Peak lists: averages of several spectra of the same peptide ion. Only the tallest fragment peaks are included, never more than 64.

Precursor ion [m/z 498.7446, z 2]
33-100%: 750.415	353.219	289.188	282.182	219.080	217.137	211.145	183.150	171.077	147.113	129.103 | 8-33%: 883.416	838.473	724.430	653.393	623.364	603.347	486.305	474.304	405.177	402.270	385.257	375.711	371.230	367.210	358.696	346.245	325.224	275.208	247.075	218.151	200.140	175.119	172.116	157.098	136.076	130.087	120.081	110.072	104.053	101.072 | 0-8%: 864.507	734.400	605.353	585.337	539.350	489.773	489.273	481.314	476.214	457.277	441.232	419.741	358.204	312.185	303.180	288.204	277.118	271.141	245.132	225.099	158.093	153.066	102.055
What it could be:
#1 DMFEQAKK | 99%
Mods: none; Elemental formula: C43H69N11O14S; Backbone bonds with an ion: 7 of 7; Source protein: ATP-dependent zinc metalloprotease FtsH (ftsH, P0AAI3); Location: 235-242; Taxon: Escherichia coli; Order not shown by the fragments: none
Peaks accounted for: Q immonium = 101.072, E immonium = 102.055, M immonium = 104.053, F immonium = 120.081, y1-H2O = 129.103, y1-NH3 = 130.087, y1 = 147.113, a2 = 219.080, b2 = 247.075, y2 = 275.208, y3 = 346.245, y6(2+) = 375.711, int FEQ = 405.177, y7(2+) = 441.232, y4-NH3 = 457.277, y4 = 474.304, int FEQA = 476.214, y5-H2O = 585.337, y5 = 603.347, y6 = 750.415

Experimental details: Sample origin: Escherichia coli. Method used for fragmentation: HCD.